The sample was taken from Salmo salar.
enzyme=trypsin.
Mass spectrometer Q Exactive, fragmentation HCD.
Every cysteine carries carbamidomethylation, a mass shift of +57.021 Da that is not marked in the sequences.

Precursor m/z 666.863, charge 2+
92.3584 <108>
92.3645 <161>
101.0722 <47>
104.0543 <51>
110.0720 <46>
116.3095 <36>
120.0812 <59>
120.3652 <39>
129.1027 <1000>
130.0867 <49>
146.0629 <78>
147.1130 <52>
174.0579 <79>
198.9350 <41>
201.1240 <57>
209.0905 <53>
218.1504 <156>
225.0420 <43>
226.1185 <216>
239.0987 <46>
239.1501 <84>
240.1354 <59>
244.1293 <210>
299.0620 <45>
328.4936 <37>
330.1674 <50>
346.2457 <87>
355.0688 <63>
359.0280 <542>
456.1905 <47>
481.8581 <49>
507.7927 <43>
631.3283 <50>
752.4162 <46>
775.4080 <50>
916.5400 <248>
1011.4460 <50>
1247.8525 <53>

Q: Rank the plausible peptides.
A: [Acetyl]-MDKTDLIQKAK (almost certain)

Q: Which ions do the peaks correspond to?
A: 101.0722 -> imm Q, 104.0543 -> imm M, 129.1027 -> y1-H2O, 130.0867 -> y1-NH3, 146.0629 -> a1, 147.1130 -> y1, 174.0579 -> b1, 201.1240 -> y2-NH3, 218.1504 -> y2, 330.1674 -> int TDL, 346.2457 -> y3, 916.5400 -> y8

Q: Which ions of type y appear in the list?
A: y1, y2, y3 and y8.

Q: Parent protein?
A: 14-3-3 protein theta (143B1, B5XF08), residues 1 to 11.

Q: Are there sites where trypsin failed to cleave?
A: 2: after K3 and K9.

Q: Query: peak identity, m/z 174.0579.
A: The m/z 174.0579 peak is b1, meaning the first residue (M), charge 1+.